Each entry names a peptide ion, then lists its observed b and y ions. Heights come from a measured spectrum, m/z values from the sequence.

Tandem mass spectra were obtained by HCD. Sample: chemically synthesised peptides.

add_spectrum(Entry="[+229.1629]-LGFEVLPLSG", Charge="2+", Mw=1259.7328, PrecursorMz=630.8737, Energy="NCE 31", ms2={
    163.071: (11.00, "y2"),
    276.155: (5.00, "y3"),
    343.254: (3.00, "b1"),
    373.208: (54.00, "y4"),
    486.292: (3.00, "y5"),
    547.344: (4.00, "b3"),
    676.387: (32.01, "b4"),
    775.455: (81.01, "b5"),
    888.539: (100.00, "b6"),
    1098.676: (6.00, "b8")
})

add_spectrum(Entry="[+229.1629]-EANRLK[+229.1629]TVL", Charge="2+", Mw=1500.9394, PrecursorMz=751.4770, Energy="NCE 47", ms2={
    132.102: (3.03, "y1"),
    231.170: (20.20, "y2"),
    332.218: (3.03, "y3"),
    350.701: (10.10, "b4++"),
    359.213: (100.00, "b1"),
    430.250: (49.49, "b2"),
    544.293: (43.43, "b3"),
    572.374: (17.18, "y8++"),
    585.872: (10.10, "b6++"),
    636.395: (5.05, "b7++"),
    685.930: (6.06, "b8++"),
    689.476: (30.30, "y4"),
    700.394: (34.35, "b4"),
    802.560: (17.18, "y5"),
    813.478: (32.32, "b5"),
    1143.741: (12.12, "y8")
})

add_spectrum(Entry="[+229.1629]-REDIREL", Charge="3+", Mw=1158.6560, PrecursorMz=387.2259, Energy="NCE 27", ms2={
    132.102: (10.00, "y1"),
    193.639: (6.00, "b1++"),
    258.161: (6.00, "b2++"),
    261.145: (2.00, "y2"),
    315.674: (100.00, "b3++"),
    372.216: (10.00, "b4++"),
    417.246: (25.00, "y3"),
    530.330: (42.99, "y4"),
    645.357: (7.00, "y5"),
    774.399: (3.00, "y6")
})

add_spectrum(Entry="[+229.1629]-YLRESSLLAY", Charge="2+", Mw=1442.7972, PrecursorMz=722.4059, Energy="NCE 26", ms2={
    182.081: (7.00, "y1"),
    253.118: (8.00, "y2"),
    393.234: (2.00, "b1"),
    483.266: (2.00, "b6++"),
    506.318: (1.00, "b2"),
    539.808: (12.00, "b7++"),
    596.350: (60.01, "b8++"),
    631.869: (100.00, "b9++"),
    965.525: (2.00, "b6"),
    1051.578: (4.00, "y9"),
    1078.609: (9.00, "b7"),
    1191.693: (14.00, "b8"),
    1262.731: (6.00, "b9")
})

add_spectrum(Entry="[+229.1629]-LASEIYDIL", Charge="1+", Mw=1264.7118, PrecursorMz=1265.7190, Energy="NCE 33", ms2={
    343.254: (26.00, "b1"),
    414.291: (25.00, "b2"),
    501.323: (18.01, "b3"),
    630.366: (85.01, "b4"),
    743.450: (48.00, "b5"),
    906.513: (21.00, "b6"),
    1021.540: (100.00, "b7"),
    1134.624: (17.00, "b8")
})

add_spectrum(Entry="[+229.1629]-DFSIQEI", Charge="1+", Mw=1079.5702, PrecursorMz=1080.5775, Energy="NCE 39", ms2={
    132.102: (3.00, "y1"),
    345.197: (97.02, "b1"),
    492.266: (52.98, "b2"),
    579.298: (100.00, "b3"),
    692.382: (17.00, "b4"),
    820.440: (13.00, "b5"),
    949.483: (3.00, "b6")
})

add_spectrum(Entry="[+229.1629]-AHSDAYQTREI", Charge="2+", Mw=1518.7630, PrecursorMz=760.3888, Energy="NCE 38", ms2={
    301.207: (62.99, "b1"),
    356.185: (21.00, "b5++"),
    417.246: (7.00, "y3"),
    437.716: (10.00, "b6++"),
    438.266: (28.00, "b2"),
    501.746: (12.00, "b7++"),
    518.293: (9.00, "y4"),
    525.298: (10.00, "b3"),
    610.289: (12.00, "y10++"),
    630.320: (21.00, "b9++"),
    640.325: (83.01, "b4"),
    646.352: (7.00, "y5"),
    694.841: (18.01, "b10++"),
    711.362: (30.00, "b5"),
    809.415: (9.00, "y6"),
    874.426: (29.00, "b6"),
    880.452: (100.00, "y7"),
    995.479: (14.00, "y8"),
    1002.484: (15.00, "b7"),
    1082.511: (34.01, "y9"),
    1219.570: (34.01, "y10")
})

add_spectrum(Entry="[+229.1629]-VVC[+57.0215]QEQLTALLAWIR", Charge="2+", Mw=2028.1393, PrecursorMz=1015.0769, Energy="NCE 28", ms2={
    175.119: (39.99, "y1"),
    288.203: (11.00, "y2"),
    329.239: (100.00, "b1"),
    428.307: (68.02, "b2"),
    474.282: (16.00, "y3"),
    545.319: (21.00, "y4"),
    588.338: (23.00, "b3"),
    658.404: (15.00, "y5"),
    716.396: (18.99, "b4"),
    771.488: (10.00, "y6"),
    842.525: (14.00, "y7"),
    845.439: (30.00, "b5"),
    943.572: (24.00, "y8"),
    973.497: (26.00, "b6"),
    1056.656: (16.00, "y9"),
    1086.582: (22.00, "b7"),
    1184.715: (25.00, "y10"),
    1187.629: (12.00, "b8"),
    1258.666: (13.00, "b9"),
    1313.758: (18.99, "y11"),
    1371.750: (18.01, "b10"),
    1441.816: (15.00, "y12"),
    1484.834: (14.00, "b11"),
    1555.872: (13.00, "b12"),
    1601.847: (33.01, "y13"),
    1700.915: (39.99, "y14"),
    1741.951: (2.00, "b13"),
    1855.035: (6.00, "b14")
})

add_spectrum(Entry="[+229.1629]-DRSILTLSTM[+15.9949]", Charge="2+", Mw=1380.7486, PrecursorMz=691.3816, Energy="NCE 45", ms2={
    166.053: (100.00, "y1"),
    267.101: (32.01, "y2"),
    345.197: (50.00, "b1"),
    354.133: (2.00, "y3"),
    407.753: (28.00, "b5++"),
    458.277: (56.98, "b6++"),
    514.819: (18.99, "b7++"),
    558.335: (10.00, "b8++"),
    588.330: (8.00, "b3"),
    701.414: (10.00, "b4"),
    814.498: (12.00, "b5"),
    915.546: (15.00, "b6"),
    1028.630: (3.00, "b7")
})

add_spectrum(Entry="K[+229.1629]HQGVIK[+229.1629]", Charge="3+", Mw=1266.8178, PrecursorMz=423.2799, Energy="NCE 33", ms2={
    248.166: (83.01, "b2++"),
    312.195: (75.98, "b3++"),
    340.706: (50.00, "b4++"),
    376.276: (75.00, "y1"),
    446.782: (7.00, "b6++"),
    455.787: (8.00, "y6++"),
    489.360: (100.00, "y2"),
    495.324: (87.99, "b2"),
    588.428: (18.01, "y3"),
    645.450: (85.01, "y4"),
    773.508: (12.00, "y5")
})

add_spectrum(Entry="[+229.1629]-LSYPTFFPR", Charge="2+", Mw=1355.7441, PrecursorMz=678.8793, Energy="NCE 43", ms2={
    175.119: (43.58, "y1"),
    272.172: (64.11, "y2"),
    343.254: (69.24, "b1"),
    419.240: (15.38, "y3"),
    430.286: (94.87, "b2"),
    566.309: (10.25, "y4"),
    593.350: (100.00, "b3"),
    667.356: (6.41, "y5"),
    690.402: (7.69, "b4"),
    764.409: (34.62, "y6"),
    791.450: (47.44, "b5"),
    927.472: (10.25, "y7"),
    938.518: (16.66, "b6"),
    1014.504: (25.63, "y8"),
    1085.587: (2.56, "b7")
})

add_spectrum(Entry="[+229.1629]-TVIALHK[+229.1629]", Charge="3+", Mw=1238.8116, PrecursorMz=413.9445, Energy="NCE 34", ms2={
    257.171: (100.00, "y2++"),
    313.713: (8.00, "y3++"),
    331.218: (11.00, "b1"),
    349.232: (3.00, "y4++"),
    376.276: (77.98, "y1"),
    405.774: (1.00, "y5++"),
    430.286: (46.00, "b2"),
    432.779: (1.00, "b6++"),
    513.335: (50.98, "y2"),
    543.370: (47.00, "b3"),
    614.407: (62.01, "b4"),
    626.419: (7.00, "y3"),
    697.456: (4.00, "y4"),
    727.492: (14.00, "b5")
})

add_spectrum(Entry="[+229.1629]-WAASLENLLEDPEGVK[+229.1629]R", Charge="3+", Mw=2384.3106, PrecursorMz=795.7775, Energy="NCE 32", ms2={
    175.119: (2.00, "y1"),
    344.737: (8.00, "y4++"),
    416.250: (4.00, "b1"),
    457.785: (100.00, "y6++"),
    487.287: (3.00, "b2"),
    515.298: (5.00, "y7++"),
    558.324: (4.00, "b3"),
    636.361: (1.00, "y9++"),
    645.356: (3.00, "b4"),
    688.467: (1.00, "y4"),
    749.925: (3.00, "y11++"),
    758.440: (4.00, "b5"),
    814.446: (1.00, "y12++"),
    887.482: (4.00, "b6"),
    914.562: (8.00, "y6"),
    950.023: (2.00, "y15++"),
    985.541: (4.00, "y16++"),
    1001.525: (4.00, "b7"),
    1029.589: (1.00, "y7"),
    1106.107: (2.00, "b16++"),
    1114.609: (9.00, "b8"),
    1158.632: (2.00, "y8"),
    1227.693: (1.00, "b9"),
    1271.716: (1.00, "y9"),
    1356.736: (1.00, "b10"),
    1471.763: (12.00, "b11")
})